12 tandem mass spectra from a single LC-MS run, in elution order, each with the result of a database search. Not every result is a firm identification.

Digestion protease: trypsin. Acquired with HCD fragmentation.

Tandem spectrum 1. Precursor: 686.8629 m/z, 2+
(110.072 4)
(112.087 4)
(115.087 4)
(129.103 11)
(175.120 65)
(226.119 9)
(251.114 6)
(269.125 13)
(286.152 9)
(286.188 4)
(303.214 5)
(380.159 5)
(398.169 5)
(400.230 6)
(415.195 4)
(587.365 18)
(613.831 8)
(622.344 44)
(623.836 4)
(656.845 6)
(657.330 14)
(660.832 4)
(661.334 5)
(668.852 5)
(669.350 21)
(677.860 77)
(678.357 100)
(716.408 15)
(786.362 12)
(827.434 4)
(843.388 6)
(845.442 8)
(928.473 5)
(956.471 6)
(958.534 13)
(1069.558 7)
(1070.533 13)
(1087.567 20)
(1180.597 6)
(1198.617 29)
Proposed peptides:
1. ERELEEGINKR 99%
Theoretical neutral mass: 1371.7106 Da
Matched intensity: 84%
Peak assignments:
* 112.087 = imm. R-17
* 175.120 = y1
* 269.125 = b2-17
* 286.152 = b2
* 286.188 = y2-17
* 303.214 = y2
* 398.169 = b3-17
* 400.230 = y3-17
* 415.195 = b3
* 587.365 = y5
* 613.831 = y10-17^2
* 622.344 = y10^2
* 657.330 = b5
* 677.860 = parent-18^2
* 678.357 = parent-17^2
* 716.408 = y6
* 786.362 = b6
* 827.434 = y7-18
* 843.388 = b7
* 845.442 = y7
* 928.473 = a8
* 956.471 = b8
* 958.534 = y8
* 1069.558 = y9-18
* 1087.567 = y9
* 1180.597 = b10-18
* 1198.617 = b10

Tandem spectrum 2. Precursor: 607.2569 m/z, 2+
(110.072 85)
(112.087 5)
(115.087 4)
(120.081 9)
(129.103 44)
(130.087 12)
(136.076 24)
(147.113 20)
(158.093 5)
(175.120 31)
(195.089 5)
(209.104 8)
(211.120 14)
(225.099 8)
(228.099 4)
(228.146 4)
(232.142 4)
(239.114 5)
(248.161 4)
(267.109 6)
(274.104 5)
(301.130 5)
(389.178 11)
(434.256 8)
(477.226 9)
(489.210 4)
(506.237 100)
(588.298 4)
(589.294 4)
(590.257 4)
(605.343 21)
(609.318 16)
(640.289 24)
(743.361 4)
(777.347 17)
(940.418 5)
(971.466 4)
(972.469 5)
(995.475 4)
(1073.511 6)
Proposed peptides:
1. DGTYHYNMGR 99%
Theoretical neutral mass: 1212.4982 Da
Matched intensity: 40%
Peak assignments:
* 110.072 = imm. H
* 112.087 = imm. R-17
* 136.076 = imm. Y
* 158.093 = y1-17
* 175.120 = y1
* 232.142 = y2
* 274.104 = b3
* 389.178 = y6^2
* 477.226 = y4
* 640.289 = y5
* 777.347 = y6
* 940.418 = y7

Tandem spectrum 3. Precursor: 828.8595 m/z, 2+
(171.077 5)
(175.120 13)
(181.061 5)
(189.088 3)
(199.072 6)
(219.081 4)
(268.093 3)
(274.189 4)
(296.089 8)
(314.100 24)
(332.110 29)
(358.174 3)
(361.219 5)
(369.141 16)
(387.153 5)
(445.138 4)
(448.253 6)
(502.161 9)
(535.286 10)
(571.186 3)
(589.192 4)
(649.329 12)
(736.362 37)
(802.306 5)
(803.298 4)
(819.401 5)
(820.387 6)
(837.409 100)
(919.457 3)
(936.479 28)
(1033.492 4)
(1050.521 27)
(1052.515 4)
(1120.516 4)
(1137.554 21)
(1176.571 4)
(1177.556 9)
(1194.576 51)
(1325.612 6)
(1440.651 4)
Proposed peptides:
1. ESDMGSNVTSNSSSVR 99%
Theoretical neutral mass: 1655.7057 Da
Matched intensity: 89%
Peak assignments:
* 175.120 = y1
* 189.088 = a2
* 199.072 = b2-18
* 274.189 = y2
* 314.100 = b3-18
* 332.110 = b3
* 358.174 = int(GSNV)
* 361.219 = y3
* 445.138 = b4-18
* 448.253 = y4
* 502.161 = b5-18
* 535.286 = y5
* 589.192 = b6-18
* 649.329 = y6
* 736.362 = y7
* 802.306 = b8-18
* 803.298 = b8-17
* 819.401 = y8-18
* 820.387 = y8-17
* 837.409 = y8
* 919.457 = y9-17
* 936.479 = y9
* 1033.492 = y10-17
* 1050.521 = y10
* 1137.554 = y11
* 1176.571 = y12-18
* 1177.556 = y12-17
* 1194.576 = y12
* 1325.612 = y13
* 1440.651 = y14

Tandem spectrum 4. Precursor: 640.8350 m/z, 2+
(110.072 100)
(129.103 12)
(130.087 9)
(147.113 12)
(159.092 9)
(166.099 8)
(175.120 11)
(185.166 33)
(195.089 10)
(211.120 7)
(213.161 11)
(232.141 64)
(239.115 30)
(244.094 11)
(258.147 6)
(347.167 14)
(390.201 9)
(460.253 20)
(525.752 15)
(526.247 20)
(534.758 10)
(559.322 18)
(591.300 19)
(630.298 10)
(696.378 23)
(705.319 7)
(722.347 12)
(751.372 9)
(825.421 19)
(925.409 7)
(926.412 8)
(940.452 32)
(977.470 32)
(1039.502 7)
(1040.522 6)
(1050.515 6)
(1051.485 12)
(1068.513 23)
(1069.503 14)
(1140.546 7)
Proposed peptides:
1. VLQDEHVIDGR 99%
Theoretical neutral mass: 1279.6521 Da
Matched intensity: 68%
Peak assignments:
* 110.072 = imm. H
* 175.120 = y1
* 185.166 = a2
* 213.161 = b2
* 232.141 = y2
* 244.094 = int(QD)
* 347.167 = y3
* 460.253 = y4
* 525.752 = y9-18^2
* 526.247 = y9-17^2
* 534.758 = y9^2
* 559.322 = y5
* 591.300 = y10^2
* 696.378 = y6
* 705.319 = b6-17
* 722.347 = b6
* 825.421 = y7
* 940.452 = y8
* 1051.485 = y9-17
* 1068.513 = y9

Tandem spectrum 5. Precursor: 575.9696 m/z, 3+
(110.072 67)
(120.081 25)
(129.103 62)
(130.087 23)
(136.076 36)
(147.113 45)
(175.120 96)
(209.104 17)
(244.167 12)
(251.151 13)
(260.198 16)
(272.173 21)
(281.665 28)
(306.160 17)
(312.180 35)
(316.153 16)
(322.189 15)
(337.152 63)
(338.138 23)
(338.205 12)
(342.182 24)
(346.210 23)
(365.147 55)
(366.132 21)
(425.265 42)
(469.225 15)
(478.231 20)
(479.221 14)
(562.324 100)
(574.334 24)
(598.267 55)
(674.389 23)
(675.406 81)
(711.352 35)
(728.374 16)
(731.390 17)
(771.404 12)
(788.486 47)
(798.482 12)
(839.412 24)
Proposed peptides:
1. AHLM(+15.99)EIQVNGGTIAQK 99%
Theoretical neutral mass: 1724.8880 Da
Matched intensity: 34%
Peak assignments:
* 110.072 = imm. H
* 129.103 = y1-18
* 130.087 = y1-17
* 147.113 = y1
* 209.104 = b2
* 322.189 = b3
* 342.182 = int(QVN)
* 346.210 = y3
* 469.225 = b4
* 598.267 = b5
* 674.389 = y7
* 711.352 = b6
* 771.404 = y8-17
* 839.412 = b7

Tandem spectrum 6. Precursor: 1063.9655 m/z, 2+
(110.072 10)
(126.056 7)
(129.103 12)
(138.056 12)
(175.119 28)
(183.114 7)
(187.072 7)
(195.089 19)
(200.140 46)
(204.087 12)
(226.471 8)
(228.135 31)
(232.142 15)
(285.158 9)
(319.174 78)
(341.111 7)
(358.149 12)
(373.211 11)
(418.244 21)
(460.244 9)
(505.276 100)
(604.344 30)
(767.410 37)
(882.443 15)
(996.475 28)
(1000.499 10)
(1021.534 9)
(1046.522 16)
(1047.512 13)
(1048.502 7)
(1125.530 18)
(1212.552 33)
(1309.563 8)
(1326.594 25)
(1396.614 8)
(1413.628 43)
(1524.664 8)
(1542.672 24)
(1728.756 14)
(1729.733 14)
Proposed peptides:
1. NLGNGEESNSENDYVSVSGR 99%
Theoretical neutral mass: 2125.9148 Da
Matched intensity: 78%
Peak assignments:
* 175.119 = y1
* 187.072 = int(GE)
* 200.140 = a2
* 228.135 = b2
* 232.142 = y2
* 285.158 = b3
* 319.174 = y3
* 373.211 = int(VSVS)
* 418.244 = y4
* 505.276 = y5
* 604.344 = y6
* 767.410 = y7
* 882.443 = y8
* 996.475 = y9
* 1125.530 = y10
* 1212.552 = y11
* 1309.563 = y12-17
* 1326.594 = y12
* 1396.614 = y13-17
* 1413.628 = y13
* 1524.664 = y14-18
* 1542.672 = y14
* 1728.756 = y16

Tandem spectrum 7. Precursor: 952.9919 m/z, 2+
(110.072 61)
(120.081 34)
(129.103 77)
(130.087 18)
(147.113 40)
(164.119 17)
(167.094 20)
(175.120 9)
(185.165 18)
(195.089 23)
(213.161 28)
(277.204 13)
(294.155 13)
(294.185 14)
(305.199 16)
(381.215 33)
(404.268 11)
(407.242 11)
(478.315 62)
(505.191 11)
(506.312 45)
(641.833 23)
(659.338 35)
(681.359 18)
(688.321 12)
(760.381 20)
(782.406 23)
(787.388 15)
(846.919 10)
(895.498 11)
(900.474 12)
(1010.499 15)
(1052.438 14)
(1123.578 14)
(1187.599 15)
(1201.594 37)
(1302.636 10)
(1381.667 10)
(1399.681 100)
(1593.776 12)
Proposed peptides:
1. VLVGHPDYEITGGSVSFK 99%
Theoretical neutral mass: 1903.9680 Da
Matched intensity: 76%
Peak assignments:
* 110.072 = imm. H
* 120.081 = imm. F
* 129.103 = y1-18
* 130.087 = y1-17
* 147.113 = y1
* 167.094 = int(GH-28)
* 185.165 = a2
* 195.089 = int(GH)
* 213.161 = b2
* 294.155 = int(VGH)
* 294.185 = y2
* 381.215 = y3
* 407.242 = int(LVGH)
* 478.315 = a5
* 505.191 = int(PDYE)
* 506.312 = b5
* 681.359 = y7
* 782.406 = y8
* 846.919 = y16^2
* 895.498 = y9
* 1010.499 = b9
* 1123.578 = b10
* 1187.599 = y11
* 1302.636 = y12
* 1381.667 = y13-18
* 1399.681 = y13
* 1593.776 = y15

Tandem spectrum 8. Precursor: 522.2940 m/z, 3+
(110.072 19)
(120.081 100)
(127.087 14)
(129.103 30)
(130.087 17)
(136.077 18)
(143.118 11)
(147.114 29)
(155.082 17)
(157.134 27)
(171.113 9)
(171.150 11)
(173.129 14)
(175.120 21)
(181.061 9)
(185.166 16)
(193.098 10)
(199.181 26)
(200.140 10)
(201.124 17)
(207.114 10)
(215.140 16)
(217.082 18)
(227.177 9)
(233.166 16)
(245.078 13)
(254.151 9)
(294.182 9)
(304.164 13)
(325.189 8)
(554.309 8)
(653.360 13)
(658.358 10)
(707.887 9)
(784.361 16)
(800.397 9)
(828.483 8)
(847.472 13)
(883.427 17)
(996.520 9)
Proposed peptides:
1. LLGLTALVEVHDER 90%
Theoretical neutral mass: 1563.8621 Da
Matched intensity: 20%
Peak assignments:
* 110.072 = imm. H
* 175.120 = y1
* 199.181 = a2
* 227.177 = b2
* 304.164 = y2
* 784.361 = y6
* 883.427 = y7
* 996.520 = y8

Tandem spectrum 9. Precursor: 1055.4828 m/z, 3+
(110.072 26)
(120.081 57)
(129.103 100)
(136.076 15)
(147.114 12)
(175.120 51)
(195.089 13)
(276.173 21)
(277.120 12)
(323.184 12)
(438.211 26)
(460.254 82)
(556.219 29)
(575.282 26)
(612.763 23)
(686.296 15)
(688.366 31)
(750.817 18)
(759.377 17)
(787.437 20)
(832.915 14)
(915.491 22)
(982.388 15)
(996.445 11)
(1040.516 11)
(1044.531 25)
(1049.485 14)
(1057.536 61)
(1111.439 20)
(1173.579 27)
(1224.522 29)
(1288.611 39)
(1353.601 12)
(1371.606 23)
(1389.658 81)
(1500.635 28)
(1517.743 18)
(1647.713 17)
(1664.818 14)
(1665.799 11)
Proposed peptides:
1. KGHDGENEDELFEFKTDEEQVIDGLDR 99%
Theoretical neutral mass: 3163.4218 Da
Matched intensity: 80%
Peak assignments:
* 110.072 = imm. H
* 120.081 = imm. F
* 175.120 = y1
* 195.089 = int(GH)
* 276.173 = int(FK)
* 277.120 = int(FE)
* 323.184 = b3
* 438.211 = b4
* 460.254 = y4
* 556.219 = b10^2
* 575.282 = y5
* 612.763 = b11^2
* 686.296 = b12^2
* 688.366 = y6
* 750.817 = b13^2
* 759.377 = y13^2
* 787.437 = y7
* 832.915 = y14^2
* 915.491 = y8
* 982.388 = b9
* 996.445 = b17^2
* 1044.531 = y9
* 1049.485 = parent-18^3
* 1111.439 = b10
* 1173.579 = y10
* 1224.522 = b11
* 1288.611 = y11
* 1371.606 = b12
* 1389.658 = y12
* 1500.635 = b13
* 1517.743 = y13
* 1647.713 = b14
* 1664.818 = y14

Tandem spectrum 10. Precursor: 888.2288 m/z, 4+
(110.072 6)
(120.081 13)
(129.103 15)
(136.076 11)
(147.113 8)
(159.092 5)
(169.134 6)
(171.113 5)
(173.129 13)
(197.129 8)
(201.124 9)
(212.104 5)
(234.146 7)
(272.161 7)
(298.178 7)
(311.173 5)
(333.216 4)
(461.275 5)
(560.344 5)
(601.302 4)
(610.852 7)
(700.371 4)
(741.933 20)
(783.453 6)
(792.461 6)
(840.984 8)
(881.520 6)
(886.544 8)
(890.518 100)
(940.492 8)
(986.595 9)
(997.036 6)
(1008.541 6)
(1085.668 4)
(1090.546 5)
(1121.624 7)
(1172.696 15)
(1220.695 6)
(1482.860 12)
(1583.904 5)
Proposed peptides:
1. KVISNIFNNEGLEVLGWRPVPVDSSVVGYYAK 60%
Peak assignments:
* 120.081 = imm. F
* 129.103 = y1-18
* 136.076 = imm. Y
* 147.113 = y1
* 159.092 = imm. W
* 201.124 = y2-17
* 601.302 = y5
* 700.371 = y6
* 940.492 = y17^2
* 997.036 = y18^2

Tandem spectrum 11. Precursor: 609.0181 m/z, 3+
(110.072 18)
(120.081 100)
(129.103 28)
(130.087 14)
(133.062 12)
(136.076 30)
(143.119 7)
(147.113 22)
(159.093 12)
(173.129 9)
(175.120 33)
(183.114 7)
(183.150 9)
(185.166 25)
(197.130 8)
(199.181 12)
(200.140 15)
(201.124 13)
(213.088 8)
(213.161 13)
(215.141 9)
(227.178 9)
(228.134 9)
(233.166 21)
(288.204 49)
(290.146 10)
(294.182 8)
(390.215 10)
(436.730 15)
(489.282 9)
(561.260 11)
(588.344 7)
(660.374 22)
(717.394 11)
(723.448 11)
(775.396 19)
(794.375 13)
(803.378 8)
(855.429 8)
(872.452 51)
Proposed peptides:
1. VIGTLLGSVLPDGTVDIR 90%
Theoretical neutral mass: 1824.0357 Da
Matched intensity: 35%
Peak assignments:
* 175.120 = y1
* 185.166 = a2
* 213.161 = b2
* 288.204 = y2
* 436.730 = y8^2
* 660.374 = y6
* 723.448 = b8-18
* 775.396 = y7
* 855.429 = y8-17
* 872.452 = y8

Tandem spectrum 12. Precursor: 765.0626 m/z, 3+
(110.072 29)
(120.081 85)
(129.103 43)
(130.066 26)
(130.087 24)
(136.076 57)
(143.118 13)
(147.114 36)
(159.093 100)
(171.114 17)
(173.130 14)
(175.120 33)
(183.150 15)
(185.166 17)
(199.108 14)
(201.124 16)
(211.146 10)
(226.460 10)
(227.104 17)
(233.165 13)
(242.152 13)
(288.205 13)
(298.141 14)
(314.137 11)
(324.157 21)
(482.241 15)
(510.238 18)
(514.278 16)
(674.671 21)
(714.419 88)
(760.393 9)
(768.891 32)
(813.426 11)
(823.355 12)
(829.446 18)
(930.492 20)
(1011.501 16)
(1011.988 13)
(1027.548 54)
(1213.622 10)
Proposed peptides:
1. ESVLQSLPPEWPTDPISEIR 90%
Theoretical neutral mass: 2292.1638 Da
Matched intensity: 44%
Peak assignments:
* 159.093 = imm. W
* 175.120 = y1
* 288.205 = y2
* 298.141 = b3-18
* 314.137 = int(PTD)
* 324.157 = int(PPE)
* 510.238 = int(PPEW)
* 514.278 = y9^2
* 714.419 = y6
* 768.891 = y13^2
* 829.446 = y7
* 930.492 = y8
* 1027.548 = y9
* 1213.622 = y10